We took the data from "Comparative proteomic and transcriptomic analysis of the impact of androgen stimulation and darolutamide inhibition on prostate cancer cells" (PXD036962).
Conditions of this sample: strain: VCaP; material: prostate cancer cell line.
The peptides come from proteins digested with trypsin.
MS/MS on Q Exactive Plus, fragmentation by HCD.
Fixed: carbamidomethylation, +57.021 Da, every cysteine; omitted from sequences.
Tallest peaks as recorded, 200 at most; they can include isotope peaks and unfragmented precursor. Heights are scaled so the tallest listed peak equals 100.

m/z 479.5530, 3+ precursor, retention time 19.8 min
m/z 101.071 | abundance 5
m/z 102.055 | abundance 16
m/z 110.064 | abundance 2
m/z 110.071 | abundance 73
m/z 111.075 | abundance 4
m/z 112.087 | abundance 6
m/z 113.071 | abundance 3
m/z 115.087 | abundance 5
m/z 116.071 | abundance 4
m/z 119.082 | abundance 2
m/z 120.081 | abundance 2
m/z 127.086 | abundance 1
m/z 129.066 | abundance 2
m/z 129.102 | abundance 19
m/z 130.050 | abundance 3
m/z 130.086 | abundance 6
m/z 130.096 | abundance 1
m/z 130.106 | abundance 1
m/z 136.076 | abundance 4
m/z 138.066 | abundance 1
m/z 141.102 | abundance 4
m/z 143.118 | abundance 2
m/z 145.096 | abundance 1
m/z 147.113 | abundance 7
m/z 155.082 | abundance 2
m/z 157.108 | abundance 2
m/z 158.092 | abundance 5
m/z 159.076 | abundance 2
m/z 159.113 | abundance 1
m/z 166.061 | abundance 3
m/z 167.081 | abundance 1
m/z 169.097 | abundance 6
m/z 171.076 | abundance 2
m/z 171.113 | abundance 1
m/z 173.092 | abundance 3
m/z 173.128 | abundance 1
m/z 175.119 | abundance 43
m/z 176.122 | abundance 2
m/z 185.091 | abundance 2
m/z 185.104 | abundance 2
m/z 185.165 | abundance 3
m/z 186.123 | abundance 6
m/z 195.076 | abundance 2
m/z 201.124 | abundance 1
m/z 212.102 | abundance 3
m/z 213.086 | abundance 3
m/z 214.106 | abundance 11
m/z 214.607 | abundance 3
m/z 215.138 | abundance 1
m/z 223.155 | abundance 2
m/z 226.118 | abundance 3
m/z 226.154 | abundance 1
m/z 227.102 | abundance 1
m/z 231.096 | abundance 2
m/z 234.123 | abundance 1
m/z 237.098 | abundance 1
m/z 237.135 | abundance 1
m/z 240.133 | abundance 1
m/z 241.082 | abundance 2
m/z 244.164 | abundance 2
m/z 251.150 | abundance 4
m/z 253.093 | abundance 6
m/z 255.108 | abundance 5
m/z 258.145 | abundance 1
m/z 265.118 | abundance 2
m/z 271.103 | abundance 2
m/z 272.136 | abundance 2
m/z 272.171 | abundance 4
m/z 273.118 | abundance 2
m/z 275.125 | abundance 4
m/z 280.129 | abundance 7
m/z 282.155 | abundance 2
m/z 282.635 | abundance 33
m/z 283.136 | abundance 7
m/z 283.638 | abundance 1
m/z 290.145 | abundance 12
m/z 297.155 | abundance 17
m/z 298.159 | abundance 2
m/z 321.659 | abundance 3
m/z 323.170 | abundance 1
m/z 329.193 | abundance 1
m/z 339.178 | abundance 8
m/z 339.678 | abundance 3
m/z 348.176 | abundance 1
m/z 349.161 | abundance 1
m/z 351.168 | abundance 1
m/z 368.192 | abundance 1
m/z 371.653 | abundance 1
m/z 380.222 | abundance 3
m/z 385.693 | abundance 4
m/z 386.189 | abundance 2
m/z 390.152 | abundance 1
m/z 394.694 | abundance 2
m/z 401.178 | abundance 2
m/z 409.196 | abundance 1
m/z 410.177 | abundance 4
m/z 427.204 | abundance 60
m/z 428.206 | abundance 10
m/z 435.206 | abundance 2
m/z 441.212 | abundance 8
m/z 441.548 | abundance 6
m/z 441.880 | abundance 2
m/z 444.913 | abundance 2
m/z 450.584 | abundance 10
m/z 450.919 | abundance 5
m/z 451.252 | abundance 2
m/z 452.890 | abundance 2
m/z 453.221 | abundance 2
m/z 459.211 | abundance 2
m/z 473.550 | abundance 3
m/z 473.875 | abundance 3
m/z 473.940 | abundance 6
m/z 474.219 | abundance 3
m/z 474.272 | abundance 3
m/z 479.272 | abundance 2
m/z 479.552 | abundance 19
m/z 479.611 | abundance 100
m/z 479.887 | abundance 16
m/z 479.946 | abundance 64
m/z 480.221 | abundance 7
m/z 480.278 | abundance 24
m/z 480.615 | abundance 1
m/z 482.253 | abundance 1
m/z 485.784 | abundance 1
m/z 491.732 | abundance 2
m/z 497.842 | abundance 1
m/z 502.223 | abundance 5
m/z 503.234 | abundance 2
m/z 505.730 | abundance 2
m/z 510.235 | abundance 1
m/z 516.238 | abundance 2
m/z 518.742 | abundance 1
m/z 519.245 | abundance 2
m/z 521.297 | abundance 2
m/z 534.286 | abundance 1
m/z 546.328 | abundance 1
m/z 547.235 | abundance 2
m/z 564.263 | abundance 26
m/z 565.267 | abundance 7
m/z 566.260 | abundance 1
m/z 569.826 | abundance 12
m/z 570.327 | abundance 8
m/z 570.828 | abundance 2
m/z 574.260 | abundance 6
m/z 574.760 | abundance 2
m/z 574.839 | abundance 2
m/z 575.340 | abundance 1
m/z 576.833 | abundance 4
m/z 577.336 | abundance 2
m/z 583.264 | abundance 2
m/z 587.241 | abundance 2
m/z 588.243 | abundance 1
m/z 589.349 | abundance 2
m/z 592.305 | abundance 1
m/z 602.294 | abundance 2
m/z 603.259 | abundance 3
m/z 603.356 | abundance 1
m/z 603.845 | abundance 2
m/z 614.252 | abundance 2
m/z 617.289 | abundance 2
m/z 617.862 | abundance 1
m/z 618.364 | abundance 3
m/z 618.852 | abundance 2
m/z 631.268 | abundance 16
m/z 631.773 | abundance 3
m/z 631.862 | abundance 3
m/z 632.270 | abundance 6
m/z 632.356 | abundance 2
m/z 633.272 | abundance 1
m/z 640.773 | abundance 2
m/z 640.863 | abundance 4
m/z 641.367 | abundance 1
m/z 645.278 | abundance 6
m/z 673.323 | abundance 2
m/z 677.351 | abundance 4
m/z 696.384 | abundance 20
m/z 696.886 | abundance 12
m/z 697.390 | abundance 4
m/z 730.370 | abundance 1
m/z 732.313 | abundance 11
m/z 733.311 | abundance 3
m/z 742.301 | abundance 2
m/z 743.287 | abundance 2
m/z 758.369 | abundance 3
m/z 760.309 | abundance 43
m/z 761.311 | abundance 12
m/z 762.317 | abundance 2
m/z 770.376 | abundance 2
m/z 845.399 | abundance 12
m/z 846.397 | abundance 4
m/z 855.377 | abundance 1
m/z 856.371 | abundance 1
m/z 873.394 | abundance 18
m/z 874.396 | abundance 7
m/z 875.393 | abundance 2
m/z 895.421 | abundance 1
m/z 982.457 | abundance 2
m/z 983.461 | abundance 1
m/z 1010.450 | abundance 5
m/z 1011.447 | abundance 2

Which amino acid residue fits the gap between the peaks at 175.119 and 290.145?
That is a gap of 115.026, so it matches aspartate (D) (residue mass 115.027).

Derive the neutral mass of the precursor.
Subtract 1.00728 from the m/z and multiply the result by 3: 1435.637 Da.

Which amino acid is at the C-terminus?
Arginine, written R.

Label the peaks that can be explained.
175.119 y1 | 290.145 y2 | 427.204 y3 | 214.106 y3++ | 564.263 y4 | 282.635 y4++ | 677.351 y5 | 339.178 y5++ | 518.742 y8++ | 583.264 y9++ | 441.212 y10+++ | 272.136 b2 | 401.178 b3 | 502.223 b4 | 631.268 b5 | 760.309 b6 | 873.394 b7 | 1010.450 b8 | 505.730 b8++ | 574.260 b9++ | 157.108 y1-H2O | 158.092 y1-NH3 | 273.118 y2-NH3 | 409.196 y3-H2O | 410.177 y3-NH3 | 547.235 y4-NH3 | 394.694 y6-H2O++ | 459.211 y7-H2O++ | 510.235 y8-NH3++ | 255.108 b2-NH3 | 742.301 b6-H2O | 743.287 b6-NH3 | 371.653 b6-H2O++ | 855.377 b7-H2O | 856.371 b7-NH3 | 732.313 a6 | 845.399 a7 | 982.457 a8 | 473.550 p-H2O+++ | 473.875 p-NH3+++ | 479.552 p+++ | 213.086 ET-H2O internal | 223.155 LH-CO internal | 231.096 ET internal | 251.150 LH internal | 253.093 HD internal | 275.125 HH internal | 390.152 HHD internal | 503.234 LHHD internal | 516.238 RETE internal | 102.055 imm. E | 110.071 imm. H | 112.087 imm. R-NH3 | 111.075 imm. H isotope | 176.122 y1 isotope | 214.607 y3++ isotope | 283.136 y4++ isotope | 283.638 y4++ 2nd isotope | 339.678 y5++ isotope | 428.206 y3 isotope | 441.548 y10+++ isotope | 441.880 y10+++ 2nd isotope | 479.887 p+++ isotope | 480.221 p+++ 2nd isotope | 519.245 y8++ isotope | 565.267 y4 isotope | 574.760 b9++ isotope | 632.270 b5 isotope | 633.272 b5 2nd isotope | 733.311 a6 isotope | 761.311 b6 isotope | 762.317 b6 2nd isotope | 846.397 a7 isotope | 874.396 b7 isotope | 875.393 b7 2nd isotope | 983.461 a8 isotope | 1011.447 b8 isotope

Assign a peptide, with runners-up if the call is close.
1. DRETEELHHDR - 99%